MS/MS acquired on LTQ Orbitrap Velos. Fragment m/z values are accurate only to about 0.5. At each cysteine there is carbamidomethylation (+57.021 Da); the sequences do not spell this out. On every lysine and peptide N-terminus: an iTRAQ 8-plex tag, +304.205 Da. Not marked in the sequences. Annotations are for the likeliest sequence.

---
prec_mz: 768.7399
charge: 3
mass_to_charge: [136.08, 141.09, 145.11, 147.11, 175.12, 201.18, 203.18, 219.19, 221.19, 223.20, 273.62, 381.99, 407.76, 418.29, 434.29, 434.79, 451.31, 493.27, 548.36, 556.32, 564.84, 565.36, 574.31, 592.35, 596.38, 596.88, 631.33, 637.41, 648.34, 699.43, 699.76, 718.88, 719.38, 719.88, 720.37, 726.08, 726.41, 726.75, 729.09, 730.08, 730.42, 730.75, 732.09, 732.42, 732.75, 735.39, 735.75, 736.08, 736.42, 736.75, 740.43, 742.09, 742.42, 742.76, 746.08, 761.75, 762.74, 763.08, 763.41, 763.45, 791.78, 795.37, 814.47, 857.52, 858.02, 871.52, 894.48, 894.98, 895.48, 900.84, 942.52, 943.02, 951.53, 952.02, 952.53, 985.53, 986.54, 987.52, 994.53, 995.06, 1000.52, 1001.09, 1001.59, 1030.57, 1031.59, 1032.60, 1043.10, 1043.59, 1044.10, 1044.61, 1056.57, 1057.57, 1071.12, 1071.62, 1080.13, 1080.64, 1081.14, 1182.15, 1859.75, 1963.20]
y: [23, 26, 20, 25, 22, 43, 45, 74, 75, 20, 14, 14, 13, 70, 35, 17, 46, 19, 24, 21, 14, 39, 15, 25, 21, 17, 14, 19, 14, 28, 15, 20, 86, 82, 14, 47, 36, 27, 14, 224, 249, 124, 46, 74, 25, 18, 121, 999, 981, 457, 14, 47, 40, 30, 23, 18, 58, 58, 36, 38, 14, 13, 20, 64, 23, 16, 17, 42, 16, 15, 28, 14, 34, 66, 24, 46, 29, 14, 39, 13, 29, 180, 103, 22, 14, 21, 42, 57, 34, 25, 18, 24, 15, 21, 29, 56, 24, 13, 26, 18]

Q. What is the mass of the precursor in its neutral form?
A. Neutral mass = 3 × (m/z − 1.00728) = 2303.198 Da.

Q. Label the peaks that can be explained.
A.
m/z 418.29: b1
m/z 719.88: y8-H3PO4^2+
m/z 730.08: b11^3+
m/z 732.75: y7^2+
m/z 735.75: b8-H3PO4^2+
m/z 736.08: precursor-H3PO4^3+
m/z 742.42: b5-H3PO4
m/z 952.02: b9-H3PO4^2+
m/z 1001.09: b9^2+
m/z 1032.60: y6

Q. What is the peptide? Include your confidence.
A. LVT(ph)AAKT(ph)DKADV
Confidence: fairly high, 90%

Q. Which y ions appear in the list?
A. y6 and y7.

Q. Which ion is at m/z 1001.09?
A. At m/z 1001.09: b9^2+, corresponding to the first 9 residues (LVTAAKTDK), charge 2+.